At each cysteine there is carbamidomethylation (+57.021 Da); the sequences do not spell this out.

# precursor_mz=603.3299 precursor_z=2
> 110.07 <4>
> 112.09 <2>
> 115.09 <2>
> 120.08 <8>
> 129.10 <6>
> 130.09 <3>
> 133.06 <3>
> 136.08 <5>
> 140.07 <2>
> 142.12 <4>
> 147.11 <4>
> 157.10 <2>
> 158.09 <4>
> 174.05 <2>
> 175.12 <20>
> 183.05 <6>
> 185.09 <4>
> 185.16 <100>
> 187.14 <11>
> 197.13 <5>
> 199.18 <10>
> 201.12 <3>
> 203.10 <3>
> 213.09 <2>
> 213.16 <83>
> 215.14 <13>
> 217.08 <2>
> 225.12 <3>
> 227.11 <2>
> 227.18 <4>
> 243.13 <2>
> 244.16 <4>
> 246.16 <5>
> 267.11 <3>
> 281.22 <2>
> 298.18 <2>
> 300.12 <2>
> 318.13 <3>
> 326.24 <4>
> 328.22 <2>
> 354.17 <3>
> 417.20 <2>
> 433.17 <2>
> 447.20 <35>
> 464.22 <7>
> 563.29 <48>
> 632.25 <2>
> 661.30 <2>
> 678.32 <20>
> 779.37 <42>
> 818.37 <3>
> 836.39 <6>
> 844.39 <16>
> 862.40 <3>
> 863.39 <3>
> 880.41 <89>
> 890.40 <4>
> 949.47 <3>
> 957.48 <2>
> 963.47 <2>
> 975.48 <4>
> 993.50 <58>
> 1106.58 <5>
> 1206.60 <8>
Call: VLITTDVW[+31.9898]AR (highly likely)
Mods: dioxidation on W8; Molecular formula: C54H88N14O17; Monoisotopic mass: 1204.6452 Da; Mass error: +0.0 ppm; Measured neutral mass: 1204.645 Da
Fragment assignments: 175.12 -> y1, 246.16 -> y2, 464.22 -> y3, 563.29 -> y4, 678.32 -> y5, 779.37 -> y6, 880.41 -> y7, 993.50 -> y8, 1106.58 -> y9, 213.16 -> b2, 326.24 -> b3, 158.09 -> y1-NH3, 447.20 -> y3-NH3, 661.30 -> y5-NH3, 862.40 -> y7-H2O, 863.39 -> y7-NH3, 975.48 -> y8-H2O, 185.16 -> a2, 185.09 -> internal TT-H2O, 187.14 -> internal IT-CO, 197.13 -> internal IT-H2O, 199.18 -> internal LI-CO, 203.10 -> internal TT, 215.14 -> internal IT, 217.08 -> internal TD, 227.18 -> internal LI, 300.12 -> internal TTD-H2O, 318.13 -> internal TTD, 328.22 -> internal LIT, 417.20 -> internal TTDV, 433.17 -> internal DVW[+31.9898], 112.09 -> Imm-R-NH3

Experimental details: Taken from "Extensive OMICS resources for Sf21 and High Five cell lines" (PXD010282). The study's record names Spodoptera frugiperda and Trichoplusia ni. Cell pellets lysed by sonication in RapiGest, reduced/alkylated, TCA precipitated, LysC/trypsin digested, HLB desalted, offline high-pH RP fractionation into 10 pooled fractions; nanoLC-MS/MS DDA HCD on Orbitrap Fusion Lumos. Recorded for this sample: strain: Sf21; material: cells; extract: tryptic peptides, high pH reversed-phase prefractionated; method: MaxQuant Andromeda peak list, HCD FTMS. Digestion of the proteins employed trypsin. Fragment peaks have been charge-reduced to 1+ wherever their charge could be determined.